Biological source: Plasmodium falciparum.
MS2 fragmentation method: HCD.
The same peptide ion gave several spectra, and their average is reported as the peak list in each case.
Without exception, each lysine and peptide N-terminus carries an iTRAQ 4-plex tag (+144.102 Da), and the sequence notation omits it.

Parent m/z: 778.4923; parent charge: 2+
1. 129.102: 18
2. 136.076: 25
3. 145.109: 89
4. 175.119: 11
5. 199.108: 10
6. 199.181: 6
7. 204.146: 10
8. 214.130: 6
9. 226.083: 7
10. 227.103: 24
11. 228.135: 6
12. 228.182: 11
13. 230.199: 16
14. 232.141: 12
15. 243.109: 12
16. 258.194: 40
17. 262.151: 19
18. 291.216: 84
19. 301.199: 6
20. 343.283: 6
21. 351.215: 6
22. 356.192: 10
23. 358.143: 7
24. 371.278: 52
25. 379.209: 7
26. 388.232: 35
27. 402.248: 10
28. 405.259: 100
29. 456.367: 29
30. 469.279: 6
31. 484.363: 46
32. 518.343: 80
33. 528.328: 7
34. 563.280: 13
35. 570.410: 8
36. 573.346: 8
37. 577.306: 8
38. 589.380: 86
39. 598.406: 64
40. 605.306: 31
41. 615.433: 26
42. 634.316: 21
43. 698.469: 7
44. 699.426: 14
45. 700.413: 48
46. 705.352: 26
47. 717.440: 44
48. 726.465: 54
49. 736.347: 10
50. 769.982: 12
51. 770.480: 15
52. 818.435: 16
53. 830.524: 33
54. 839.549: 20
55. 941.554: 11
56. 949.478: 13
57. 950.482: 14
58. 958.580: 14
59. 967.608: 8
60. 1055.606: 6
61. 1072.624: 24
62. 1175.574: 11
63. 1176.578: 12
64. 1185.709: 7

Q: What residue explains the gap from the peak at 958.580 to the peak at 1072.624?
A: Here the gap is 114.044, a match for asparagine (N) with its residue mass of 114.043.

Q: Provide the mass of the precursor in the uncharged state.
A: M = (m/z − 1.00728) × 2 = 1554.970 Da.

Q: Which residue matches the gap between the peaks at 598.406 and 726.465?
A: A difference of 128.059 is observed; it matches glutamine (Q), residue mass 128.059.

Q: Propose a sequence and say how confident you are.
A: {"LLINQIQALNK": "99%"}

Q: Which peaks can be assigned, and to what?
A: cleaved tag at 145.11 | IN internal at 228.14 | a1 at 230.20 | NQ internal at 243.11 | b1 at 258.19 | y1 at 291.22 | a2 at 343.28 | INQ internal at 356.19 | b2 at 371.28 | y2-NH3 at 388.23 | y2 at 405.26 | a3 at 456.37 | LINQ internal at 469.28 | b3 at 484.36 | y3 at 518.34 | a4 at 570.41 | y4 at 589.38 | b4 at 598.41 | a5 at 698.47 | y5-NH3 at 700.41 | y5 at 717.44 | b5 at 726.47 | prec-NH3²⁺ at 769.98 | prec-NH3²⁺ 13C at 770.48 | y6 at 830.52 | b6 at 839.55 | y7-NH3 at 941.55 | y7 at 958.58 | b7 at 967.61 | y8-NH3 at 1055.61 | y8 at 1072.62 | y9 at 1185.71

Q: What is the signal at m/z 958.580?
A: m/z 958.580 represents y7, namely the last 7 residues (QIQALNK), charge 1+.

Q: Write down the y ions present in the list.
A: y1, y2, y3, y4, y5, y6, y7, y8 and y9.

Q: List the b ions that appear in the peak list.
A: b1, b2, b3, b4, b5, b6 and b7.